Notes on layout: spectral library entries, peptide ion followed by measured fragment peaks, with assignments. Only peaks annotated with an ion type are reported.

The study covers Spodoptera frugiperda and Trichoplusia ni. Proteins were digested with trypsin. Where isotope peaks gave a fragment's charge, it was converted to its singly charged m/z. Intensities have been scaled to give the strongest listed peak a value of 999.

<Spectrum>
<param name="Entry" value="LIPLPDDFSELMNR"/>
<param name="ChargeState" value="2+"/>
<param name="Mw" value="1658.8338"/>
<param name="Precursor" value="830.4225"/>
<mz>175.119 183.149 185.092 199.181 211.145 213.087 227.176 324.229 328.116 506.227 533.289 603.271 662.329 749.360 896.433 1011.459 1126.476 1223.538 1336.635 1433.681</mz>
<rel>12 256 12 97 175 12 56 81 52 63 16 49 15 80 84 124 87 999 17 148</rel>
<assignment>"y1" "IP-CO internal" "PD-CO internal" "a2" "IP internal" "PD internal" "b2" "b3" "PDD internal" "y8(2+)" "y4" "y10-H2O(2+)" "y5" "y6" "y7" "y8" "y9" "y10" "y11" "y12"</assignment>
</Spectrum>
Confidence: 0.99

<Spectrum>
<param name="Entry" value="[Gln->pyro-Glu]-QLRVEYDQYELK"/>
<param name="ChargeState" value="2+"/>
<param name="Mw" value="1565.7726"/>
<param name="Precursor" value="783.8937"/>
<mz>129.102 130.086 136.076 147.112 260.197 609.331 680.358 887.427 1015.487 1150.553 1178.555 1279.592 1307.597 1420.700 1566.785</mz>
<rel>111 51 190 180 149 96 46 511 517 123 187 264 701 55 999</rel>
<assignment>"y1-H2O" "y1-NH3" "Imm-Y" "y1" "y2" "b5" "y5" "b7" "b8" "a9" "b9" "a10" "b10" "b11" "prec"</assignment>
</Spectrum>
Confidence: 0.99

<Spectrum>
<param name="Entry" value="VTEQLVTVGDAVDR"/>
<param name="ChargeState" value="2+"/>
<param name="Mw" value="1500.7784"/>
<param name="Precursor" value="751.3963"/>
<mz>173.129 175.119 183.113 201.124 214.158 231.097 240.099 242.150 244.093 258.108 273.121 312.156 330.168 341.220 353.181 359.159 371.193 440.216 458.224 460.253 472.241 553.301 571.311 575.282 632.301 731.372 832.417 931.487 1044.574 1155.610 1172.626 1301.670</mz>
<rel>81 186 83 100 20 35 75 29 19 87 16 103 23 35 37 176 19 26 124 263 90 24 102 29 467 219 999 811 465 23 167 68</rel>
<assignment>"a2" "y1" "b2-H2O" "b2" "QL-CO internal" "TE internal" "EQ-H2O internal" "QL internal" "GDA internal" "EQ internal" "y2-NH3" "b3-H2O" "b3" "QLV internal" "EQL-H2O internal" "TEQ internal" "EQL internal" "b4-H2O" "b4" "y4" "TEQL internal" "b5-H2O" "b5" "y5" "y6" "y7" "y8" "y9" "y10" "y11-NH3" "y11" "y12"</assignment>
</Spectrum>
Confidence: 0.99